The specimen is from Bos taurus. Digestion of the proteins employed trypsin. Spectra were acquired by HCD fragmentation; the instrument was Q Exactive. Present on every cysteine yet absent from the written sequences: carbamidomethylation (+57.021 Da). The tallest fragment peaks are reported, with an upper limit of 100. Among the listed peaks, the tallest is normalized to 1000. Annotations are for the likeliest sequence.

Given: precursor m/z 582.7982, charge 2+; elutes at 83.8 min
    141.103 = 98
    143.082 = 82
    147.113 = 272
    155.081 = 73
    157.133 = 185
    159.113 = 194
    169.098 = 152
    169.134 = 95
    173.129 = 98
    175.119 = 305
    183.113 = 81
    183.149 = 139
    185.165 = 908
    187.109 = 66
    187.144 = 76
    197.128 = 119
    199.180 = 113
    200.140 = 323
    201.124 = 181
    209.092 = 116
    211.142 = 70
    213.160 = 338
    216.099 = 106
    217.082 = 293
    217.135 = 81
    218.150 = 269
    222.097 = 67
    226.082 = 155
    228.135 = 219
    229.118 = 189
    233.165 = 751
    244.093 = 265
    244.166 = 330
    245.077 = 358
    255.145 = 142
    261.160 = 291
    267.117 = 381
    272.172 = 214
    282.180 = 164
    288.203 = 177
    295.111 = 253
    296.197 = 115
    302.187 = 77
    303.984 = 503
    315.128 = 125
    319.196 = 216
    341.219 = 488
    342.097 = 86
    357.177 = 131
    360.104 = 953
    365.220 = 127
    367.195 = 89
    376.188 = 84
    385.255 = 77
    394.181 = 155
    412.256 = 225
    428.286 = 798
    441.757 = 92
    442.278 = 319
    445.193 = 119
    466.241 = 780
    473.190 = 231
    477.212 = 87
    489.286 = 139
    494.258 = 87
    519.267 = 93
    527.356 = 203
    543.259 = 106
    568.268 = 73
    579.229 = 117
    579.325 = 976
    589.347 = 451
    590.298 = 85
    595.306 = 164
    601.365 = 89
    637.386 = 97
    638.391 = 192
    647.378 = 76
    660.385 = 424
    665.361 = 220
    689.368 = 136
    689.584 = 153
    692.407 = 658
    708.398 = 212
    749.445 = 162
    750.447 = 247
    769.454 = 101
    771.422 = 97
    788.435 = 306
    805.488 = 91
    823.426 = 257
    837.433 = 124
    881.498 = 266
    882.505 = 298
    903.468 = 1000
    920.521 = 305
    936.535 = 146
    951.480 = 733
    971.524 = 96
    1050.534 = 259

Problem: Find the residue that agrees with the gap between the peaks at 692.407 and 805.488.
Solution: Taking the difference yields 113.081, in agreement with leucine or isoleucine (L/I), residue mass 113.084.

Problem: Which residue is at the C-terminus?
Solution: Arginine [R].

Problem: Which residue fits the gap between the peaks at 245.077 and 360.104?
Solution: The interval measures 115.027 and matches aspartate (D), residue mass 115.027.

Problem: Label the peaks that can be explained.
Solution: {"579.325": "y5", "360.104": "b3", "466.241": "y4", "692.407": "y6", "245.077": "b2", "920.521": "y8", "175.119": "y1", "217.082": "a2", "473.190": "b4", "445.193": "a4", "805.488": "y7", "342.097": "b3-H2O"}

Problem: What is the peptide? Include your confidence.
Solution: DEDLLLGSFR
Posterior probability: 99%

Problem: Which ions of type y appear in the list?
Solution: y1, y4, y5, y6, y7 and y8.

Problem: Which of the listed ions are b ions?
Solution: b2, b3 and b4.

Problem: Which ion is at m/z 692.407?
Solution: That peak, m/z 692.407, is y6: the last 6 residues (LLGSFR), charge 1+.